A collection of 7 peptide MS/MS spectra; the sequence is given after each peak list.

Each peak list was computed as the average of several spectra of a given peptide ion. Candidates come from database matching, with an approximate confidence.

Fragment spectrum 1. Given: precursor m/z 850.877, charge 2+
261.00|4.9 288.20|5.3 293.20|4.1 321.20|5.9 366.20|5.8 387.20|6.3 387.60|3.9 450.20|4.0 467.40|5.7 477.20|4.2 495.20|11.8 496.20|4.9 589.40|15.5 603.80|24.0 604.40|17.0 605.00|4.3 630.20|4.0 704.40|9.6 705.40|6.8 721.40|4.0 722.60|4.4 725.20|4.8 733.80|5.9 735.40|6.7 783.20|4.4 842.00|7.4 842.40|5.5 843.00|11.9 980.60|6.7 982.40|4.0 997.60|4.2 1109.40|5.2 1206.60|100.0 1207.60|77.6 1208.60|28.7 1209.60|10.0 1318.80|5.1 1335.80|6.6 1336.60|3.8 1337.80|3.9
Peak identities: y2 at 288.20, y3 at 387.20, y5 at 589.40, y6 at 704.40, y8 at 980.60, y9 at 1109.40, y10 at 1206.60, y10^2+ at 603.80, y12^2+ at 733.80, b3 at 366.20, b4 at 495.20, b6 at 721.40, b4-H2O at 477.20, precursor-H2O^2+ at 842.00, b4 13C at 496.20, y10 13C at 1207.60
Proposed peptides:
* YAMEPEEFDSDVLR [almost certain]

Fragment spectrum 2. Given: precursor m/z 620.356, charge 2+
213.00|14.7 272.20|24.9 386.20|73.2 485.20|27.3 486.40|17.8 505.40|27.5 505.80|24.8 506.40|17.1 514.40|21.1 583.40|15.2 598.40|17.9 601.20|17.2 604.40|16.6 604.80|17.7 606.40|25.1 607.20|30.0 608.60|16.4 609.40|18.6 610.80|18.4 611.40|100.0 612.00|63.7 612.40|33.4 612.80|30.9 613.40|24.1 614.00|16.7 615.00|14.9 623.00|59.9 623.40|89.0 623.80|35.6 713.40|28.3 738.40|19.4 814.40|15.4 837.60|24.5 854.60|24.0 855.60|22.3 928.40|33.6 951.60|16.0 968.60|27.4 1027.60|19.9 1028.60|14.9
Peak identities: y2 at 272.20, y3 at 386.20, y4 at 485.20, y5 at 598.40, y6 at 713.40, y7 at 814.40, y8 at 928.40, y9 at 1027.60, y9^2+ at 514.40, b8 at 854.60, b9 at 968.60, y9-H2O^2+ at 505.40, b7-NH3 at 738.40, b9-NH3 at 951.60, precursor-H2O^2+ at 611.40, y9 13C at 1028.60
Proposed peptides:
* VLVNTDLVNPR [almost certain]

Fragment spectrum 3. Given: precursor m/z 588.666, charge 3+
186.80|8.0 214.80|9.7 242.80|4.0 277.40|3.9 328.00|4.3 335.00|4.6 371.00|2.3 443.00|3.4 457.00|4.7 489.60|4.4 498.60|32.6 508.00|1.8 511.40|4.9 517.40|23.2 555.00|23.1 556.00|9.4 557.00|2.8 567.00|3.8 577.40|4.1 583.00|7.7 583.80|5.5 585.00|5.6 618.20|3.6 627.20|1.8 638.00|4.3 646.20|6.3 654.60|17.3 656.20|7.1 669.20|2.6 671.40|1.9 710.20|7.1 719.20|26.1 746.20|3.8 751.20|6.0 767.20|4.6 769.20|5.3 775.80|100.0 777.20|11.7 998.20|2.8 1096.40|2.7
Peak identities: y5^2+ at 277.40, y7 at 767.20, y9^2+ at 498.60, y12^2+ at 654.60, y13^2+ at 719.20, y14^2+ at 775.80, y14^3+ at 517.40, b2 at 214.80, b3 at 328.00, b4 at 457.00, b5 at 585.00, b6 at 656.20, b7 at 769.20, b10 at 1096.40, b5-H2O at 567.00, b7-H2O at 751.20, y15^3+ or y10^2+ at 555.00
Proposed peptides:
* TIIEQALPMVNGPKPR [almost certain]

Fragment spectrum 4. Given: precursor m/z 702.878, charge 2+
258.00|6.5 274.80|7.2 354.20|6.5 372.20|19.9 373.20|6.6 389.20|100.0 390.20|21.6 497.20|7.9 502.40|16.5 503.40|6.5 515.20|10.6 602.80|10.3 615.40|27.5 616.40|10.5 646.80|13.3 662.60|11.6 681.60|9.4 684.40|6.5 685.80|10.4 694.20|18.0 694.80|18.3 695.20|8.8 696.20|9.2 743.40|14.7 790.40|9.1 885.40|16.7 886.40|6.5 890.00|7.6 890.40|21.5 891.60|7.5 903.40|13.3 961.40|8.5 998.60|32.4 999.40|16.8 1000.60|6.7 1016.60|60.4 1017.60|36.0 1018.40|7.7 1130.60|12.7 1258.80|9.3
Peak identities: y3 at 389.20, y4 at 502.40, y5 at 615.40, y6 at 743.40, y7 at 890.40, y8 at 961.40, y10^2+ at 602.80, b5 at 515.20, b7 at 790.40, b8 at 903.40, b9 at 1016.60, b10 at 1130.60, b11 at 1258.80, y2-NH3 at 258.00, b5-H2O at 497.20, b8-H2O at 885.40, b9-H2O at 998.60, y3-NH3 or y6^2+ at 372.20, precursor-H2O^2+ at 694.20, y3 13C at 390.20, y4 13C at 503.40, y5 13C at 616.40, y7 13C at 891.60, b9-H2O 13C at 999.40, b9 13C at 1017.60
Proposed peptides:
* SLDQAFQILNQK [almost certain]

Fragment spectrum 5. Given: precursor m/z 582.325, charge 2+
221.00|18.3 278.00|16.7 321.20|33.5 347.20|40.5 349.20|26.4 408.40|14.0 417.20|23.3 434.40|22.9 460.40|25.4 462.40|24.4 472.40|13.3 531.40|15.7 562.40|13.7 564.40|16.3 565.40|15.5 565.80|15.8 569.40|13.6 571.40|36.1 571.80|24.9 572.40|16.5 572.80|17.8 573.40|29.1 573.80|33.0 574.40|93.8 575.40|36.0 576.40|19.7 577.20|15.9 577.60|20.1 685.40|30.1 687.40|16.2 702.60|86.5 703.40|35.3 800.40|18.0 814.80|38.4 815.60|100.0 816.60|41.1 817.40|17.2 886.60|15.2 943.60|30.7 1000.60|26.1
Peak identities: y3 at 347.20, y4 at 460.40, y5 at 574.40, y6 at 702.60, y7 at 815.60, y7^2+ at 408.40, y8 at 886.60, y9 at 943.60, y9^2+ at 472.40, y10 at 1000.60, b2 at 221.00, b3 at 278.00, b4 at 349.20, b5 at 462.40, b7-NH3 at 687.40, b8-NH3 at 800.40, a4 at 321.20, precursor-H2O^2+ at 573.80, y5 13C at 575.40, y6 13C at 703.40, y7 13C at 816.60
Proposed peptides:
* YGGALQNLSLK [almost certain]

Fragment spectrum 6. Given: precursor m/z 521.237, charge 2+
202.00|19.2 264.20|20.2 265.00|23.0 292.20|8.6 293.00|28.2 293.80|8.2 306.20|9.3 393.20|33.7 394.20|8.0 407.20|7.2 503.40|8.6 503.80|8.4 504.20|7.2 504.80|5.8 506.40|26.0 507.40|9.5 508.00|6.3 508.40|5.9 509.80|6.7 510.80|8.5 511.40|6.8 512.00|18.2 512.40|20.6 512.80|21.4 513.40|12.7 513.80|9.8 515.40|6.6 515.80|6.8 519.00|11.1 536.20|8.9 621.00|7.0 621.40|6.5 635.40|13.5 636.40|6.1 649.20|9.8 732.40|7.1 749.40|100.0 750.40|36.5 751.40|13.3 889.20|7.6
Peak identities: y2 at 306.20, y3 at 393.20, y4 at 506.40, y5 at 635.40, y6 at 749.40, b2 at 293.00, b3 at 407.20, b4 at 536.20, b5 at 649.20, y6-NH3 at 732.40, a2 at 265.00, a5 at 621.40, precursor-H2O^2+ at 512.40, y3 13C at 394.20, y4 13C at 507.40, y5 13C at 636.40, y6 13C at 750.40
Proposed peptides:
* YENELSMR [almost certain]

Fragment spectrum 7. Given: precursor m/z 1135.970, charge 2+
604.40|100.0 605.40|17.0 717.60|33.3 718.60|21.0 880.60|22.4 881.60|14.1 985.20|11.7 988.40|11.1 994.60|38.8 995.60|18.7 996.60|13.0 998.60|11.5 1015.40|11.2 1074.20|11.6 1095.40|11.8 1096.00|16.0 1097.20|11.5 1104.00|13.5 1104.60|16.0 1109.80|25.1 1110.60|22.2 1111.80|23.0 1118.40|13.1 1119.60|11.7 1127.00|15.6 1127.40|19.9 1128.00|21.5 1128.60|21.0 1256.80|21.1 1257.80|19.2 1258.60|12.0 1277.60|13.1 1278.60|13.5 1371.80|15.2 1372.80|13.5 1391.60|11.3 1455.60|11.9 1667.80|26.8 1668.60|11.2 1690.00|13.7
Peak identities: y5 at 604.40, y6 at 717.60, y7 at 880.60, y8 at 994.60, y9 at 1109.80, y10 at 1256.80, y11 at 1371.80, y14 at 1690.00, b9 at 1015.40, b11 at 1277.60, b12 at 1391.60, b14 at 1667.80, precursor-H2O^2+ at 1127.40, y5 13C at 605.40, y7 13C at 881.60, y8 13C at 995.60, y10 13C at 1257.80, y11 13C at 1372.80
Proposed peptides:
* YSDESGNM[Oxidation]DFDNYIGC[Carbamidomethyl]LVR [highly likely]

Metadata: Sampled organism(s): Danio rerio. The fragments were produced by CID. Expect fragment mass errors of up to 0.5 m/z.